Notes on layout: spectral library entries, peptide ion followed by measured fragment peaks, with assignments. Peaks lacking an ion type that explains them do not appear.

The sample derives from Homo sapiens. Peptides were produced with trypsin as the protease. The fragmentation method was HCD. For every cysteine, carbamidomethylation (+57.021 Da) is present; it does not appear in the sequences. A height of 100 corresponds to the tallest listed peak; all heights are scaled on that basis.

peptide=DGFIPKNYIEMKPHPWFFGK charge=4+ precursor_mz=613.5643
120.081 <39.8> (imm(F))
129.103 <26.2> (y1-H2O)
136.076 <43.4> (imm(Y))
147.113 <9.6> (y1)
204.134 <6.5> (y2)
226.156 <7.1> (int. PK)
235.120 <8.7> (int. PH)
250.119 <8.3> (int. NY-CO)
278.115 <6.4> (int. NY)
292.131 <6.2> (a3)
320.125 <44.2> (b3)
351.203 <6.1> (y3)
391.206 <55.3> (y6(2+))
433.208 <6.9> (b4)
498.270 <10.0> (y4)
503.260 <5.1> (int. PKNY)
508.264 <10.0> (y8(2+))
572.310 <7.8> (y9(2+))
584.808 <8.0> (y19(4+))
585.058 <6.1> (y19(4+) M+1)
585.308 <8.2> (y19(4+) M+2)
609.061 <8.1> (precursor-H2O(4+))
609.309 <7.5> (precursor-NH3(4+))
637.831 <14.9> (y10(2+))
641.334 <6.3> (y15(3+))
673.684 <100.0> (y16(3+))
684.353 <6.5> (y5)
693.350 <19.2> (y11-H2O(2+))
702.351 <30.7> (y11(2+))
702.855 <34.3> (y11(2+) M+1)
710.356 <6.5> (b12-NH3(2+))
711.378 <29.0> (y17(3+))
758.895 <20.2> (y12(2+))
772.401 <10.7> (b7)
781.404 <20.6> (y6)
835.922 <18.3> (b14(2+))
935.466 <17.3> (b8)
1015.516 <16.7> (y8)
Estimated probability: 99%

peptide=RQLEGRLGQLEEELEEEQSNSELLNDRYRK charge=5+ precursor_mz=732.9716
101.071 <5.8> (imm(Q))
102.055 <43.8> (imm(E))
129.102 <4.8> (y1-H2O)
136.076 <5.1> (imm(Y))
147.113 <5.9> (y1)
231.097 <4.2> (int. EE-CO)
240.098 <5.4> (int. EQ-H2O)
241.082 <17.4> (int. EE-H2O)
243.134 <8.6> (int. LE)
258.109 <3.9> (int. EQ)
259.092 <17.5> (int. EE)
519.794 <6.6> (b9(2+))
539.312 <5.8> (y8(2+))
576.336 <13.0> (b10(2+))
603.833 <5.7> (y9(2+))
640.858 <20.2> (b11(2+))
647.351 <15.8> (y10(2+))
704.371 <20.9> (y11(2+))
705.377 <37.1> (b12(2+))
738.876 <4.8> (y12-H2O(2+))
739.371 <10.9> (y12-NH3(2+))
747.885 <59.1> (y12(2+))
751.363 <6.5> (y18(3+))
769.900 <100.0> (b13(2+))
802.911 <5.1> (y13-H2O(2+))
803.405 <17.1> (y13-NH3(2+))
811.916 <34.4> (y13(2+))
812.421 <39.8> (y13(2+) M+1)
826.442 <49.2> (b14(2+))
867.433 <7.3> (y14-H2O(2+))
867.929 <10.3> (y14-NH3(2+))
876.439 <23.3> (y14(2+))
876.940 <28.0> (y14(2+) M+1)
890.964 <48.9> (b15(2+))
931.957 <6.5> (y15-H2O(2+))
932.453 <12.0> (y15-NH3(2+))
940.959 <24.6> (y15(2+))
955.485 <30.2> (b16(2+))
996.472 <5.4> (y16-H2O(2+))
1005.482 <11.9> (y16(2+))
1005.986 <17.1> (y16(2+) M+1)
1020.009 <14.7> (b17(2+))
Estimated probability: 99%

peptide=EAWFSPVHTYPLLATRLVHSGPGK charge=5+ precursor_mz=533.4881
102.055 <11.0> (a1)
110.072 <27.3> (imm(H))
120.081 <59.7> (imm(F))
129.102 <14.1> (y1-H2O)
130.086 <7.5> (y1-NH3)
136.076 <16.9> (imm(Y))
147.113 <11.5> (y1)
155.082 <18.1> (int. GP)
159.092 <100.0> (imm(W))
173.092 <22.4> (a2)
183.077 <10.9> (b2-H2O)
201.088 <8.1> (b2)
207.113 <24.3> (int. FS-CO)
235.107 <7.8> (int. FS)
301.186 <7.9> (y3)
358.208 <5.9> (y4)
369.155 <12.9> (b3-H2O)
445.240 <11.0> (y5)
482.624 <16.1> (y14(3+))
561.822 <27.3> (y11(2+))
582.300 <6.1> (y6)
616.349 <19.0> (y17(3+))
618.364 <35.6> (y12(2+))
674.909 <8.1> (y13(2+))
681.722 <26.1> (y19(3+))
710.731 <13.2> (y20(3+))
714.431 <7.1> (y14-H2O(2+))
723.433 <35.4> (y14(2+))
804.966 <9.3> (y15(2+))
855.489 <14.8> (y16(2+))
924.011 <6.7> (y17(2+))
Estimated probability: 99%